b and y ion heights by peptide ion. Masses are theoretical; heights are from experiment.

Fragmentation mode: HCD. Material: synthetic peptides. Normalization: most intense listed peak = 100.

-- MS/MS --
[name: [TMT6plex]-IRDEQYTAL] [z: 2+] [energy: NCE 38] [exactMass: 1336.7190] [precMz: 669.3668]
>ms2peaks
- 132.1019:35 y(1)+
- 203.1390:39 y(2)+
- 304.1867:6 y(3)+
- 343.2543:8 b(1)+
- 372.2161:49 b(4)++
- 436.2454:64 b(5)++
- 467.2500:1 y(4)+
- 499.3554:5 b(2)+
- 517.7770:64 b(6)++
- 568.3009:100 b(7)++
- 595.3086:16 y(5)+
- 603.8195:48 b(8)++
- 614.3823:17 b(3)+
- 743.4249:13 b(4)+
- 871.4835:18 b(5)+
- 995.4792:2 y(8)+
- 1034.5469:9 b(6)+
- 1135.5945:6 b(7)+
- 1206.6316:3 b(8)+

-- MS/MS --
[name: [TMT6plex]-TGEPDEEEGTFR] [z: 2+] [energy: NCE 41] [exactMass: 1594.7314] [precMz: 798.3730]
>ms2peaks
- 175.1190:83 y(1)+
- 322.1874:13 y(2)+
- 331.2179:30 b(1)+
- 388.2393:29 b(2)+
- 423.2350:6 y(3)+
- 480.2565:68 y(4)+
- 517.2819:100 b(3)+
- 609.2991:31 y(5)+
- 614.3347:4 b(4)+
- 729.3616:61 b(5)+
- 738.3417:25 y(6)+
- 858.4042:30 b(6)+
- 867.3843:66 y(7)+
- 982.4113:6 y(8)+
- 987.4468:20 b(7)+
- 1079.4640:51 y(9)+
- 1116.4894:8 b(8)+
- 1173.5109:9 b(9)+
- 1208.5066:3 y(10)+
- 1265.5281:13 y(11)+
- 1274.5586:2 b(10)+

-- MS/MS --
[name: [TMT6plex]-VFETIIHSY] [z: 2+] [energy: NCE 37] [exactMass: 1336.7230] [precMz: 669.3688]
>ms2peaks
- 182.0812:4 y(1)+
- 269.1132:4 y(2)+
- 329.2386:13 b(1)+
- 406.1721:21 y(3)+
- 476.3070:8 b(2)+
- 519.2562:2 y(4)+
- 535.3158:5 b(7)++
- 578.8318:4 b(8)++
- 605.3496:26 b(3)+
- 706.3973:96 b(4)+
- 819.4814:100 b(5)+
- 932.5654:57 b(6)+

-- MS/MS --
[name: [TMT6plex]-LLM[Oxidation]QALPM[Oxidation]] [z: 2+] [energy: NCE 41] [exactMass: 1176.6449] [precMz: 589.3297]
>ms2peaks
- 166.0532:30 y(1)+
- 263.1060:100 y(2)+
- 343.2543:19 b(1)+
- 376.1901:2 y(3)+
- 456.3383:26 b(2)+
- 603.3737:18 b(3)+
- 731.4323:20 b(4)+
- 802.4694:20 b(5)+
- 915.5535:3 b(6)+

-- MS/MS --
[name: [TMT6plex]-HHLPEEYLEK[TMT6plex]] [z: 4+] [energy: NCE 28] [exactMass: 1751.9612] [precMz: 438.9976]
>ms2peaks
- 252.6477:2 b(2)++
- 309.1897:7 b(3)++
- 357.7161:3 b(4)++
- 367.2291:6 b(1)+
- 376.2757:60 y(1)+
- 379.1960:1 b(7)+++
- 422.2374:17 b(5)++
- 486.7587:100 b(6)++
- 504.2880:18 b(2)+
- 505.3183:90 y(2)+
- 568.2903:48 b(7)++
- 617.3721:56 b(3)+
- 624.8323:2 b(8)++
- 972.5101:3 b(6)+

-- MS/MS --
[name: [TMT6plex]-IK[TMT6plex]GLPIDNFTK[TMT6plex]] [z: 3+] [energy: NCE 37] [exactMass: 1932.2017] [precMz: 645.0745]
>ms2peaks
- 343.2543:7 b(1)+
- 350.7597:5 b(2)++
- 376.2757:22 y(1)+
- 379.2704:29 b(3)++
- 435.8125:100 b(4)++
- 477.3234:35 y(2)+
- 484.3389:12 b(5)++
- 532.3029:6 y(7)++
- 540.8809:19 b(6)++
- 598.3943:55 b(7)++
- 624.3918:16 y(3)+
- 655.4158:22 b(8)++
- 700.5121:3 b(2)+
- 728.9500:6 b(9)++
- 738.4348:29 y(4)+
- 757.5336:8 b(3)+
- 779.4739:2 b(10)++
- 795.9846:7 y(10)++
- 853.4617:21 y(5)+
- 870.6177:14 b(4)+
- 966.5458:4 y(6)+
- 1063.5985:19 y(7)+
- 1080.7545:1 b(6)+
- 1195.7815:2 b(7)+
- 1233.7041:1 y(9)+

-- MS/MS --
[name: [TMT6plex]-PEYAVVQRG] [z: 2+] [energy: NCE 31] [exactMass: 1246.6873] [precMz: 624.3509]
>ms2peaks
- 232.1404:8 y(2)+
- 360.1990:6 y(3)+
- 456.2656:67 b(2)+
- 459.2674:14 y(4)+
- 558.3358:14 y(5)+
- 586.8349:79 b(8)++
- 619.3289:25 b(3)+
- 629.3729:25 y(6)+
- 690.3660:55 b(4)+
- 789.4344:100 b(5)+
- 792.4363:67 y(7)+
- 888.5028:54 b(6)+
- 921.4789:14 y(8)+
- 1016.5614:14 b(7)+